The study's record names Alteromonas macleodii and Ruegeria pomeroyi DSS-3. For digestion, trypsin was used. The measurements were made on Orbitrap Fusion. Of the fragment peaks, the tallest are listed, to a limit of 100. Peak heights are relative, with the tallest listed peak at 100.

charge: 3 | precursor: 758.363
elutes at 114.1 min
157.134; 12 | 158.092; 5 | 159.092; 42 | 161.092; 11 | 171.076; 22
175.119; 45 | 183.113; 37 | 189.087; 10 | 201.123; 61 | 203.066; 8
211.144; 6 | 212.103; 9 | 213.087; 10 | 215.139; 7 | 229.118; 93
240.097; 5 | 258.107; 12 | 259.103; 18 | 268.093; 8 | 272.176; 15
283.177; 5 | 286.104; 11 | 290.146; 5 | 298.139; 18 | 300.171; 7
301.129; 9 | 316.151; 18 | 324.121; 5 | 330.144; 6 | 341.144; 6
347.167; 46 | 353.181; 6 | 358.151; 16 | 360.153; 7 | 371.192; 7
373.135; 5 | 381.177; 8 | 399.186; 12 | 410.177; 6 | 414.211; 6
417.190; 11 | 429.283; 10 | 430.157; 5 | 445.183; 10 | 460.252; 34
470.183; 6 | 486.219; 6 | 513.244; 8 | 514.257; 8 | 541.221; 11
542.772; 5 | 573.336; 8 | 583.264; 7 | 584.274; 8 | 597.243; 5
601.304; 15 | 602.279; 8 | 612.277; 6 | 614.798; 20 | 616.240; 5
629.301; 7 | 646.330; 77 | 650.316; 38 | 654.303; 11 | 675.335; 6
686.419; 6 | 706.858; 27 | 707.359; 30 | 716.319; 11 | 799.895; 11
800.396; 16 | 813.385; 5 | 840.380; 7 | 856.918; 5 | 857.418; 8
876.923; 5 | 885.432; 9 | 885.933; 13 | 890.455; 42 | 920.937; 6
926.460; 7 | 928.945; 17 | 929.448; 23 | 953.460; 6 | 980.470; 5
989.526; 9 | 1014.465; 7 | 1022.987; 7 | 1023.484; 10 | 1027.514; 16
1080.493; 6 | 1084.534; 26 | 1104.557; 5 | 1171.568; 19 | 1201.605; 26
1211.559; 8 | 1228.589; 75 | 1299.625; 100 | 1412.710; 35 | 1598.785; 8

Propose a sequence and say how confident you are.
LDSTSGNWLAGSGHMIWIGDR (confidence 99%)

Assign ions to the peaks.
175.119 y1+, 290.146 y2+, 347.167 y3+, 460.252 y4+, 646.330 y5+, 890.455 y7+, 1027.514 y8+, 514.257 y8++, 1084.534 y9+, 542.772 y9++, 1171.568 y10+, 1228.589 y11+, 614.798 y11++, 1299.625 y12+, 650.316 y12++, 1412.710 y13+, 706.858 y13++, 1598.785 y14+, 799.895 y14++, 856.918 y15++, 885.432 y16++, 928.945 y17++, 1022.987 y19++, 1080.493 y20++, 229.118 b2+, 316.151 b3+, 158.092 y1-NH3+, 330.144 y3-NH3+, 629.301 y5-NH3+, 1211.559 y11-NH3+, 876.923 y16-NH3++, 1014.465 y19-NH3++, 298.139 b3-H2O+, 399.186 b4-H2O+, 486.219 b5-H2O+, 201.123 a2+, 161.092 int. ST-CO, 171.076 int. ST-H2O, 189.087 int. ST, 203.066 int. DS, 259.103 int. SGN, 272.176 int. WL-CO, 300.171 int. WL, 301.129 int. NW, 358.151 int. GNW, 360.153 int. TSGN, 414.211 int. NWL, 445.183 int. SGNW, 159.092 immonium W, 707.359 y13++ iso1, 800.396 y14++ iso1, 857.418 y15++ iso1, 885.933 y16++ iso1, 929.448 y17++ iso1, 1023.484 y19++ iso1

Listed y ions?
y1, y2, y3, y4, y5, y7, y8, y9, y10, y11, y12, y13, y14, y15, y16, y17, y19 and y20.

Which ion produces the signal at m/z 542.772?
m/z 542.772: y9++, the last 9 residues (GHMIWIGDR), charge 2+.

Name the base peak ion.
Peak at m/z 1299.625, assigned y12+: the last 12 residues (AGSGHMIWIGDR), charge 1+.

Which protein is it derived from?
Phospho-2-dehydro-3-deoxyheptonate aldolase (SPO1942, Q5LS28, Ruegeria pomeroyi), residues 256 to 276.